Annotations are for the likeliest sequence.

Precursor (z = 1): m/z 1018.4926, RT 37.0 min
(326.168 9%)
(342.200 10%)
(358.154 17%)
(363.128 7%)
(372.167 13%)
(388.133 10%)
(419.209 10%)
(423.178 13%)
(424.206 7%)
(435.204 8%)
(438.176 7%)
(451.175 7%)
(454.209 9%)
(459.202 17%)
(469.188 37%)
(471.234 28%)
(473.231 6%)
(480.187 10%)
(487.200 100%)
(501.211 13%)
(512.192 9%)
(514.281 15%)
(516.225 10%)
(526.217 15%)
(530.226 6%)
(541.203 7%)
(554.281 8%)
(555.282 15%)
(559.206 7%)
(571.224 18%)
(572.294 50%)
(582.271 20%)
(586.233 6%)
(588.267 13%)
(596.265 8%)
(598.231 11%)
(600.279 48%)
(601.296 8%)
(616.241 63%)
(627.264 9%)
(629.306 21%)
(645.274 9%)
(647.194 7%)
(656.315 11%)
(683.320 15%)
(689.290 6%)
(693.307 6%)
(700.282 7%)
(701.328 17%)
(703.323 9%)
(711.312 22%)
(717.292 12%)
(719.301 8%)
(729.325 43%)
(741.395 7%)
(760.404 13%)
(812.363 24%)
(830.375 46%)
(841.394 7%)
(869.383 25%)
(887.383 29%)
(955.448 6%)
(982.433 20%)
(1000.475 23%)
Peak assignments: {"y4": 419.209, "y7 +IDL": 760.404, "b3 +EEI": 372.167, "b4 +D": 487.200, "b5 +L": 600.279, "b6 +E": 729.325, "b7 +T": 830.375, "b8 +G": 887.383, "y5-H2O": 514.281, "y6-H2O": 629.306, "b4-H2O": 469.188, "b5-H2O": 582.271, "b6-H2O": 711.312, "b7-H2O": 812.363, "b8-H2O": 869.383, "a4": 459.202, "a5": 572.294, "a6": 701.328, "parent-H2O": 1000.475, "IDL internal": 342.200, "EID internal": 358.154, "EIDL internal": 471.234}
Putative peptide: EEIDLETGI (99%)
Modified residues: none
Bond coverage: 7 of 8
Species: Homo sapiens
Neutral mass: 1017.485 Da
Stretches of unproven order: none

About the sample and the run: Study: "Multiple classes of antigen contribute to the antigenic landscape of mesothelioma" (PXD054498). Sample species: Homo sapiens. Experimental condition: material: pleural effusion cells; clinical group: epithelioid malignant pleural mesothelioma; extract: HLA class I peptides (W6/32 immunoprecipitation). No protease was used to prepare these peptides. Which instrument? Bruker Daltonics timsTOF series.